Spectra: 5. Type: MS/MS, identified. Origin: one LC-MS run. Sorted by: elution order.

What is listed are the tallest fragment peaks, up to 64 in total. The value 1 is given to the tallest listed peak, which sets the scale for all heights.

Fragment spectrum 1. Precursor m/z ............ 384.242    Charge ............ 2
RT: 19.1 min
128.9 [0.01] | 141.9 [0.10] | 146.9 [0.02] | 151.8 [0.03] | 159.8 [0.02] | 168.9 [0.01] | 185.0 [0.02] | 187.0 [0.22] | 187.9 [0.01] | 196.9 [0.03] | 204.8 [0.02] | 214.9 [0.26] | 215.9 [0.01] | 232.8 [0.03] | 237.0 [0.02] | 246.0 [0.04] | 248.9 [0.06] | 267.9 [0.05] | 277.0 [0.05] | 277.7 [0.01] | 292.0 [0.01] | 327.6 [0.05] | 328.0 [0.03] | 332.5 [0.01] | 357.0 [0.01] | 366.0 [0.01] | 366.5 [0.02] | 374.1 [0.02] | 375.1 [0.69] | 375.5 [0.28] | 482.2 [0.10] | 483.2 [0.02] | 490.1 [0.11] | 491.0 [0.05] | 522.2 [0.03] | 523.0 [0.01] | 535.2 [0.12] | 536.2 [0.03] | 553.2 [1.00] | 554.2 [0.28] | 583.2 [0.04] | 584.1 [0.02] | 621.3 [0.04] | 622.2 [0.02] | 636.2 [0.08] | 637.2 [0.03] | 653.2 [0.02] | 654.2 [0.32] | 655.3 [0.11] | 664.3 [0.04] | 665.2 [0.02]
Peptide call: ITAVHVK (95%)
PTMs: none
Peak assignments:
128.9 [0.01] (?) | 141.9 [0.10] (?) | 146.9 [0.02] (?) | 151.8 [0.03] (?) | 159.8 [0.02] (?) | 168.9 [0.01] (?) | 185.0 [0.02] (?) | 187.0 [0.22] (a2) | 187.9 [0.01] (?) | 196.9 [0.03] (b2-H2O) | 204.8 [0.02] (?) | 214.9 [0.26] (b2) | 215.9 [0.01] (?) | 232.8 [0.03] (?) | 237.0 [0.02] (?) | 246.0 [0.04] (y2) | 248.9 [0.06] (?) | 267.9 [0.05] (?) | 277.0 [0.05] (?) | 277.7 [0.01] (?) | 292.0 [0.01] (?) | 327.6 [0.05] (y6++) | 328.0 [0.03] (?) | 332.5 [0.01] (?) | 357.0 [0.01] (?) | 366.0 [0.01] (?) | 366.5 [0.02] (?) | 374.1 [0.02] (?) | 375.1 [0.69] (parent-H2O++) | 375.5 [0.28] (?) | 482.2 [0.10] (y4) | 483.2 [0.02] (y4 13C) | 490.1 [0.11] (?) | 491.0 [0.05] (?) | 522.2 [0.03] (b5) | 523.0 [0.01] (b5 13C) | 535.2 [0.12] (y5-H2O) | 536.2 [0.03] (?) | 553.2 [1.00] (y5) | 554.2 [0.28] (y5 13C) | 583.2 [0.04] (?) | 584.1 [0.02] (?) | 621.3 [0.04] (b6) | 622.2 [0.02] (b6 13C) | 636.2 [0.08] (y6-H2O) | 637.2 [0.03] (?) | 653.2 [0.02] (?) | 654.2 [0.32] (y6) | 655.3 [0.11] (y6 13C) | 664.3 [0.04] (?) | 665.2 [0.02] (?)

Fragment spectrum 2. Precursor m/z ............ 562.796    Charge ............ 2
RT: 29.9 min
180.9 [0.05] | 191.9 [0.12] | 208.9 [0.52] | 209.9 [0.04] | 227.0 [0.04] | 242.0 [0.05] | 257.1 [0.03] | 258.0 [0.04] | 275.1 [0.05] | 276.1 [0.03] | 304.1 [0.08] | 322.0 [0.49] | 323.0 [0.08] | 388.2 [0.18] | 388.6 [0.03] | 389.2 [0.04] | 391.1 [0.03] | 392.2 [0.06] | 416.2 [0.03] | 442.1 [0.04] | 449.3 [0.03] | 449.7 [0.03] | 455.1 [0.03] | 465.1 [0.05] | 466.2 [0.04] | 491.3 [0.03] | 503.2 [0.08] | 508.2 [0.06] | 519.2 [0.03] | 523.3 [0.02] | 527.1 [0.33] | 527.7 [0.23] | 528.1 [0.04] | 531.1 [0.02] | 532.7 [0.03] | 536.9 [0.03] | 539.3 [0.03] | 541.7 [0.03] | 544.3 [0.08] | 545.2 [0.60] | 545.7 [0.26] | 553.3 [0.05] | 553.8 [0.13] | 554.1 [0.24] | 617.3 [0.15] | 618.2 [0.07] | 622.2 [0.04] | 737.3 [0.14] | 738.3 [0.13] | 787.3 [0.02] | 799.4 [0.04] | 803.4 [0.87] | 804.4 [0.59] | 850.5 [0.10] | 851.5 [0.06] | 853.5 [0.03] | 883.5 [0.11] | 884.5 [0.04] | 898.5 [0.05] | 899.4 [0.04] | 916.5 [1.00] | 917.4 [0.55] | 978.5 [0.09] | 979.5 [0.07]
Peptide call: AHIWNDIQK (99%)
PTMs: none
Peak assignments:
180.9 [0.05] (?) | 191.9 [0.12] (?) | 208.9 [0.52] (b2) | 209.9 [0.04] (?) | 227.0 [0.04] (?) | 242.0 [0.05] (?) | 257.1 [0.03] (y2-H2O) | 258.0 [0.04] (y2-NH3) | 275.1 [0.05] (y2) | 276.1 [0.03] (?) | 304.1 [0.08] (b3-H2O) | 322.0 [0.49] (b3) | 323.0 [0.08] (?) | 388.2 [0.18] (y3) | 388.6 [0.03] (?) | 389.2 [0.04] (?) | 391.1 [0.03] (?) | 392.2 [0.06] (?) | 416.2 [0.03] (?) | 442.1 [0.04] (?) | 449.3 [0.03] (?) | 449.7 [0.03] (?) | 455.1 [0.03] (?) | 465.1 [0.05] (?) | 466.2 [0.04] (?) | 491.3 [0.03] (?) | 503.2 [0.08] (y4) | 508.2 [0.06] (b4) | 519.2 [0.03] (?) | 523.3 [0.02] (?) | 527.1 [0.33] (y8++) | 527.7 [0.23] (?) | 528.1 [0.04] (?) | 531.1 [0.02] (?) | 532.7 [0.03] (?) | 536.9 [0.03] (?) | 539.3 [0.03] (?) | 541.7 [0.03] (?) | 544.3 [0.08] (?) | 545.2 [0.60] (?) | 545.7 [0.26] (?) | 553.3 [0.05] (?) | 553.8 [0.13] (parent-H2O++) | 554.1 [0.24] (?) | 617.3 [0.15] (y5) | 618.2 [0.07] (y5 13C) | 622.2 [0.04] (b5) | 737.3 [0.14] (b6) | 738.3 [0.13] (?) | 787.3 [0.02] (?) | 799.4 [0.04] (?) | 803.4 [0.87] (y6) | 804.4 [0.59] (y6 13C) | 850.5 [0.10] (b7) | 851.5 [0.06] (b7 13C) | 853.5 [0.03] (?) | 883.5 [0.11] (?) | 884.5 [0.04] (?) | 898.5 [0.05] (y7-H2O) | 899.4 [0.04] (?) | 916.5 [1.00] (y7) | 917.4 [0.55] (y7 13C) | 978.5 [0.09] (b8) | 979.5 [0.07] (?)

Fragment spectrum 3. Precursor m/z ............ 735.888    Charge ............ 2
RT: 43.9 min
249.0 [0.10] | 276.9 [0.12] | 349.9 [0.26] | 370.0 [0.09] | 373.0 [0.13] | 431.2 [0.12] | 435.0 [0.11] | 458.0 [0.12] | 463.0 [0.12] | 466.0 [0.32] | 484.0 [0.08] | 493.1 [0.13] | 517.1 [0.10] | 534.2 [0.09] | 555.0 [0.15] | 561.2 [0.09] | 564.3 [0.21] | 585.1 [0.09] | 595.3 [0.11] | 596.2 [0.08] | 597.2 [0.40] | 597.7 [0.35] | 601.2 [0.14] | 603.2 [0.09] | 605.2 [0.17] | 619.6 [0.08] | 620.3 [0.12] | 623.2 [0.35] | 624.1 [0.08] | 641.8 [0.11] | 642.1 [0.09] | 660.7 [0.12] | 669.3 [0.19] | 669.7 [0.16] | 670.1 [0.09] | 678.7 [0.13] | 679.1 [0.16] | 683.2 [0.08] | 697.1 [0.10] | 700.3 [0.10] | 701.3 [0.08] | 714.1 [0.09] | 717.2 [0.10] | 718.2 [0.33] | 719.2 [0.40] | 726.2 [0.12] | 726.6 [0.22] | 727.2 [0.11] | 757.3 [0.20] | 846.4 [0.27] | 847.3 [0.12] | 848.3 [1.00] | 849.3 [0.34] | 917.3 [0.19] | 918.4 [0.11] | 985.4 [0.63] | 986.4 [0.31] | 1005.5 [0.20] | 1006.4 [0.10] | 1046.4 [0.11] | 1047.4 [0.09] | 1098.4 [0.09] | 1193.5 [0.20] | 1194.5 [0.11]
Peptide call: TSIAIHPAVDSGFR (90%)
PTMs: none
Peak assignments:
249.0 [0.10] (?) | 276.9 [0.12] (?) | 349.9 [0.26] (?) | 370.0 [0.09] (?) | 373.0 [0.13] (b4) | 431.2 [0.12] (?) | 435.0 [0.11] (?) | 458.0 [0.12] (?) | 463.0 [0.12] (?) | 466.0 [0.32] (y4) | 484.0 [0.08] (?) | 493.1 [0.13] (?) | 517.1 [0.10] (?) | 534.2 [0.09] (?) | 555.0 [0.15] (?) | 561.2 [0.09] (?) | 564.3 [0.21] (?) | 585.1 [0.09] (?) | 595.3 [0.11] (a6) | 596.2 [0.08] (?) | 597.2 [0.40] (?) | 597.7 [0.35] (?) | 601.2 [0.14] (?) | 603.2 [0.09] (?) | 605.2 [0.17] (b6-H2O) | 619.6 [0.08] (?) | 620.3 [0.12] (?) | 623.2 [0.35] (b6) | 624.1 [0.08] (b6 13C) | 641.8 [0.11] (y12++) | 642.1 [0.09] (?) | 660.7 [0.12] (?) | 669.3 [0.19] (?) | 669.7 [0.16] (?) | 670.1 [0.09] (?) | 678.7 [0.13] (?) | 679.1 [0.16] (?) | 683.2 [0.08] (?) | 697.1 [0.10] (?) | 700.3 [0.10] (?) | 701.3 [0.08] (?) | 714.1 [0.09] (?) | 717.2 [0.10] (?) | 718.2 [0.33] (?) | 719.2 [0.40] (?) | 726.2 [0.12] (?) | 726.6 [0.22] (parent-H2O++) | 727.2 [0.11] (?) | 757.3 [0.20] (?) | 846.4 [0.27] (?) | 847.3 [0.12] (?) | 848.3 [1.00] (y8) | 849.3 [0.34] (y8 13C) | 917.3 [0.19] (?) | 918.4 [0.11] (?) | 985.4 [0.63] (y9) | 986.4 [0.31] (y9 13C) | 1005.5 [0.20] (b10) | 1006.4 [0.10] (b10 13C) | 1046.4 [0.11] (?) | 1047.4 [0.09] (?) | 1098.4 [0.09] (y10) | 1193.5 [0.20] (?) | 1194.5 [0.11] (?)

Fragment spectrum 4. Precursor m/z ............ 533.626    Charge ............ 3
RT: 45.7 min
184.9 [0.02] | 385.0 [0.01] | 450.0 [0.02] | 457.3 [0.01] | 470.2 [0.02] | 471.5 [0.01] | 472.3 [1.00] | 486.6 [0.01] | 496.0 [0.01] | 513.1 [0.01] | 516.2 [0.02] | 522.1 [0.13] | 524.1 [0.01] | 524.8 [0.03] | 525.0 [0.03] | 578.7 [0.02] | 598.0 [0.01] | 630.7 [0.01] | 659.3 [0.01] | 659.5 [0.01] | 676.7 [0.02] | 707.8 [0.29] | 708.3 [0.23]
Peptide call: [Gln->pyro-Glu]-QVAGFARADLDLALR (90%)
PTMs: cyclisation to pyroglutamate on the N-terminus
Peak assignments:
184.9 [0.02] (?) | 385.0 [0.01] (?) | 450.0 [0.02] (?) | 457.3 [0.01] (?) | 470.2 [0.02] (?) | 471.5 [0.01] (?) | 472.3 [1.00] (y4) | 486.6 [0.01] (?) | 496.0 [0.01] (?) | 513.1 [0.01] (?) | 516.2 [0.02] (?) | 522.1 [0.13] (y9++) | 524.1 [0.01] (?) | 524.8 [0.03] (?) | 525.0 [0.03] (?) | 578.7 [0.02] (?) | 598.0 [0.01] (?) | 630.7 [0.01] (?) | 659.3 [0.01] (?) | 659.5 [0.01] (?) | 676.7 [0.02] (?) | 707.8 [0.29] (?) | 708.3 [0.23] (?)

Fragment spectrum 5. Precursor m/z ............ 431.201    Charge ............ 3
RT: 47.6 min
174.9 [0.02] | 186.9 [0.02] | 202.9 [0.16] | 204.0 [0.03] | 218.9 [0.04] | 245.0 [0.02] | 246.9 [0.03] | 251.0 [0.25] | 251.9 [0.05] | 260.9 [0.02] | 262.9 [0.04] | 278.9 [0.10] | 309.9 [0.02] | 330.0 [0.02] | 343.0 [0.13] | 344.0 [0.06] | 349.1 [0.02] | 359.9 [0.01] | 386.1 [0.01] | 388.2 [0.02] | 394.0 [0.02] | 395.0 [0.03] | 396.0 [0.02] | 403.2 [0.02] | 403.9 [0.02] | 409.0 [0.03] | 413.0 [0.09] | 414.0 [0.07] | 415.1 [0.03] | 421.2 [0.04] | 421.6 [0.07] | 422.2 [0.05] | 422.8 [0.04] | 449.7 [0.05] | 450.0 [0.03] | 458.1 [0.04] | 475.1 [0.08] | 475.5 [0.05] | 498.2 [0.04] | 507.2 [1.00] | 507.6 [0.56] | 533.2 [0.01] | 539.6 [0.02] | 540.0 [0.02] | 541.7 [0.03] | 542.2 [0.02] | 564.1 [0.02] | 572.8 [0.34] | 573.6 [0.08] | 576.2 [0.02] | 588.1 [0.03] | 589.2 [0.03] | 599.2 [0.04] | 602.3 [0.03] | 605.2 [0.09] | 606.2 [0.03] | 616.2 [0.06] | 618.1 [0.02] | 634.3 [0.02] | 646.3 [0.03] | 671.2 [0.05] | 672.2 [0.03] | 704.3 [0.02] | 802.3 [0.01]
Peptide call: FMDGHVFDPAR (99%)
PTMs: none
Peak assignments:
174.9 [0.02] (y1) | 186.9 [0.02] (?) | 202.9 [0.16] (?) | 204.0 [0.03] (?) | 218.9 [0.04] (?) | 245.0 [0.02] (?) | 246.9 [0.03] (?) | 251.0 [0.25] (a2) | 251.9 [0.05] (?) | 260.9 [0.02] (?) | 262.9 [0.04] (?) | 278.9 [0.10] (b2) | 309.9 [0.02] (?) | 330.0 [0.02] (?) | 343.0 [0.13] (y3) | 344.0 [0.06] (?) | 349.1 [0.02] (?) | 359.9 [0.01] (?) | 386.1 [0.01] (?) | 388.2 [0.02] (?) | 394.0 [0.02] (b3) | 395.0 [0.03] (?) | 396.0 [0.02] (?) | 403.2 [0.02] (?) | 403.9 [0.02] (?) | 409.0 [0.03] (?) | 413.0 [0.09] (?) | 414.0 [0.07] (?) | 415.1 [0.03] (?) | 421.2 [0.04] (y7++) | 421.6 [0.07] (?) | 422.2 [0.05] (?) | 422.8 [0.04] (?) | 449.7 [0.05] (y8++) | 450.0 [0.03] (?) | 458.1 [0.04] (y4) | 475.1 [0.08] (b8++) | 475.5 [0.05] (?) | 498.2 [0.04] (?) | 507.2 [1.00] (y9++) | 507.6 [0.56] (?) | 533.2 [0.01] (?) | 539.6 [0.02] (?) | 540.0 [0.02] (?) | 541.7 [0.03] (?) | 542.2 [0.02] (?) | 564.1 [0.02] (?) | 572.8 [0.34] (y10++) | 573.6 [0.08] (?) | 576.2 [0.02] (?) | 588.1 [0.03] (b5) | 589.2 [0.03] (?) | 599.2 [0.04] (?) | 602.3 [0.03] (?) | 605.2 [0.09] (y5) | 606.2 [0.03] (y5 13C) | 616.2 [0.06] (?) | 618.1 [0.02] (?) | 634.3 [0.02] (?) | 646.3 [0.03] (?) | 671.2 [0.05] (?) | 672.2 [0.03] (?) | 704.3 [0.02] (y6) | 802.3 [0.01] (?)

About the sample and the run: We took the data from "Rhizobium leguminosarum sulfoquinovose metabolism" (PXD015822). The sample under study is from Rhizobium cf. leguminosarum. Whole-cell lysates in SDS buffer, acetone precipitation, urea/thiourea resuspension, TCEP reduction, chloroacetamide alkylation, overnight trypsin digestion, C18 StageTip cleanup; label-free DDA on LTQ Orbitrap Elite. The sample: material: whole cell lysate; treatment: sulfoquinovose. The protease used was trypsin. Acquisition: CID on LTQ Orbitrap Elite. The fragment scans are low resolution (about ±0.5 m/z).